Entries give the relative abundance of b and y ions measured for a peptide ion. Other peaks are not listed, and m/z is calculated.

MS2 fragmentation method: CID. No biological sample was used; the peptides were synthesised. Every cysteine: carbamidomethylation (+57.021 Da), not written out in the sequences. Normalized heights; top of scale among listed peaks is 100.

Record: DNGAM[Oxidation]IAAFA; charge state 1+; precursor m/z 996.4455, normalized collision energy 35
505.171 | 1 <b5>
618.255 | 5 <b6>
639.317 | 2 <y6>
689.292 | 9 <b7>
760.329 | 35 <b8>
881.419 | 2 <y9>
907.398 | 100 <b9>

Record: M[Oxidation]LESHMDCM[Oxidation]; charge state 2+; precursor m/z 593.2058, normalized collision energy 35
166.053 | 1 <y1>
261.127 | 40 <b2>
307.634 | 17 <b5++>
326.084 | 99 <y2>
390.169 | 27 <b3>
441.111 | 38 <y3>
477.201 | 9 <b4>
510.683 | 28 <b8++>
572.151 | 10 <y4>
614.260 | 18 <b5>
709.210 | 12 <y5>
745.301 | 29 <b6>
796.242 | 69 <y6>
860.328 | 100 <b7>
925.285 | 81 <y7>
1020.358 | 80 <b8>
1038.369 | 7 <y8>

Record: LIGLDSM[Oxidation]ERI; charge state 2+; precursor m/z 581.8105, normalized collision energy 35
227.175 | 14 <b2>
284.197 | 10 <b3>
288.203 | 2 <y2>
383.674 | 2 <y6++>
397.281 | 8 <b4>
417.246 | 4 <y3>
440.216 | 3 <y7++>
468.726 | 12 <y8++>
512.308 | 9 <b5>
516.263 | 44 <b9++>
525.268 | 35 <y9++>
564.281 | 16 <y4>
599.340 | 2 <b6>
651.313 | 17 <y5>
746.375 | 2 <b7>
766.340 | 42 <y6>
875.418 | 3 <b8>
879.424 | 6 <y7>
936.445 | 100 <y8>
1031.519 | 5 <b9>
1049.530 | 2 <y9>

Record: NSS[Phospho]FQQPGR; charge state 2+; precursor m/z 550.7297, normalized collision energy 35
175.119 | 9 <y1>
202.082 | 5 <b2>
329.193 | 100 <y3>
366.693 | 2 <y6++>
369.081 | 4 <b3>
450.192 | 2 <y7++>
457.252 | 40 <y4>
493.708 | 42 <y8++>
516.149 | 2 <b4>
585.310 | 17 <y5>
644.208 | 15 <b5>
732.379 | 21 <y6>
772.266 | 33 <b6>
899.377 | 8 <y7>
926.340 | 2 <b8>

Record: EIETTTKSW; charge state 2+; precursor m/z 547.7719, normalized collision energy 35
205.097 | 60 <y1>
243.134 | 13 <b2>
292.129 | 69 <y2>
311.663 | 2 <y5++>
362.187 | 15 <y6++>
372.177 | 98 <b3>
402.211 | 5 <b7++>
420.224 | 47 <y3>
426.709 | 13 <y7++>
445.727 | 16 <b8++>
473.224 | 9 <b4>
483.251 | 9 <y8++>
521.272 | 100 <y4>
574.272 | 5 <b5>
622.320 | 62 <y5>
675.320 | 5 <b6>
723.367 | 53 <y6>
803.415 | 18 <b7>
852.410 | 45 <y7>
890.447 | 29 <b8>

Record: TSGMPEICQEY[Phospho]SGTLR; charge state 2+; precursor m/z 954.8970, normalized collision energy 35
533.304 | 3 <y5>
603.244 | 1 <b6>
716.328 | 3 <b7>
766.826 | 100 <y12++>
776.334 | 5 <y6>
832.346 | 6 <y13++>
860.857 | 6 <y14++>
876.359 | 2 <b8>
904.373 | 2 <y15++>
905.376 | 6 <y7>
1004.418 | 1 <b9>
1133.460 | 1 <b10>
1193.466 | 9 <y9>
1306.550 | 6 <y10>
1376.490 | 2 <b11>
1435.592 | 1 <y11>
1532.645 | 11 <y12>

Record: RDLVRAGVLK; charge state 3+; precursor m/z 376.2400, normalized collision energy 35
147.113 | 10 <y1>
242.648 | 1 <b4++>
260.197 | 2 <y2>
272.135 | 6 <b2>
320.698 | 3 <b5++>
356.217 | 3 <b6++>
385.219 | 5 <b3>
428.292 | 8 <y8++>
434.262 | 37 <b8++>
487.324 | 2 <y5>
490.804 | 100 <b9++>

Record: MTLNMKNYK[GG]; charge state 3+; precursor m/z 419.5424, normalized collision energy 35
212.613 | 2 <y2++>
233.095 | 14 <b2>
261.156 | 12 <y1>
269.635 | 1 <y3++>
333.682 | 2 <y4++>
346.180 | 2 <b3>
360.183 | 2 <b6++>
399.202 | 12 <y5++>
424.219 | 1 <y2>
456.224 | 13 <y6++>
460.222 | 3 <b4>
498.736 | 4 <b8++>
512.766 | 70 <y7++>
538.262 | 4 <y3>
563.290 | 100 <y8++>
591.263 | 33 <b5>
666.357 | 2 <y4>
719.358 | 1 <b6>
797.397 | 3 <y5>
911.440 | 3 <y6>